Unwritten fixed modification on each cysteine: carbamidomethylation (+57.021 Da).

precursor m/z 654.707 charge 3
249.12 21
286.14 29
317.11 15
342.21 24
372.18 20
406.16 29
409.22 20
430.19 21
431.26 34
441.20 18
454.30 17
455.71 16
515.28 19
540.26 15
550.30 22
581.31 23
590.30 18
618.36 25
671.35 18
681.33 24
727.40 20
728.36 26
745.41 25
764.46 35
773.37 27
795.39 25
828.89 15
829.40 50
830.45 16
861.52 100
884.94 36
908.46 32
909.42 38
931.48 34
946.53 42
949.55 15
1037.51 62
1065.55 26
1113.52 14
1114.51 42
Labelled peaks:
* 454.30 = y4
* 764.46 = y7 +PNV
* 861.52 = y8 +P
* 431.26 = y8^2
* 618.36 = y12^2
* 342.21 = b3 +VEL
* 727.40 = b7
* 931.48 = b9 +FG
Best match: VELVGTQFGVAPPNVPLPK, 90%
PTMs: none | Formula: C92H148N22O25 | Theoretical neutral mass: 1961.0986 Da | Intensity explained: 26% | Bond coverage: 6 of 18 | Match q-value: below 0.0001 | Neutral mass: 1961.099 Da | Order taken from the database: V1-L3, V4-Q7, F8-G9, V10-A11, P13-V15, P16-K19

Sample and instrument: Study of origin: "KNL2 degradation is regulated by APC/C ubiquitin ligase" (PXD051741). The specimen is from Arabidopsis thaliana. Conditions of this sample: extract: IgG bead affinity purification, in-gel tryptic digest. For digestion, trypsin was used. Analysis was carried out on maXis.